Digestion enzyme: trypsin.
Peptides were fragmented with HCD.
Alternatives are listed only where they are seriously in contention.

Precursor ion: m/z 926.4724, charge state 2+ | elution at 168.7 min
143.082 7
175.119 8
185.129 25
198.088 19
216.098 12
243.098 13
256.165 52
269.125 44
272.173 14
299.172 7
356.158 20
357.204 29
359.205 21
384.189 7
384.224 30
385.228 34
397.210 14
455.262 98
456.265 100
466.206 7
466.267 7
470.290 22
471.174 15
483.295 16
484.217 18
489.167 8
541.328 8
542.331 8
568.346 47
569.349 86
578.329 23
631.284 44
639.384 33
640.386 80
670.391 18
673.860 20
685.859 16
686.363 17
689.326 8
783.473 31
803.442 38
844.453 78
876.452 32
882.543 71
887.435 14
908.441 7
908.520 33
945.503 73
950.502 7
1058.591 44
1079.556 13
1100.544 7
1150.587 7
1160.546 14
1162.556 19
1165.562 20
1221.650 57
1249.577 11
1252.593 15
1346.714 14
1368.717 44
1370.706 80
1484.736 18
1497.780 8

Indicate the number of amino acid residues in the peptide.
A total of 17 residues.

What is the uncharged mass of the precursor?
1850.930 Da [(m/z − 1.00728) × 2].

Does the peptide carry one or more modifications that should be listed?
Yes: carbamylation on the N-terminus.

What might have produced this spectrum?
(+43.01)-GPASQFYITPSTSLSPR, fairly confident

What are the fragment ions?
175.119,y1
198.088,b2
269.125,b3
272.173,y2
356.158,b4
359.205,y3
384.189,PASQ internal
455.262,y4-NH3
466.206,b5-H2O
484.217,b5
631.284,b6
844.453,y8
876.452,y16 2+
945.503,y9
1058.591,y10
1221.650,y11
1368.717,y12

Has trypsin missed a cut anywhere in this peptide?
It has none.

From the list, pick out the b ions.
b2, b3, b4, b5 and b6.

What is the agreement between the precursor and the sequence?
A theoretical m/z of 926.4654 puts the error at +7.5 ppm.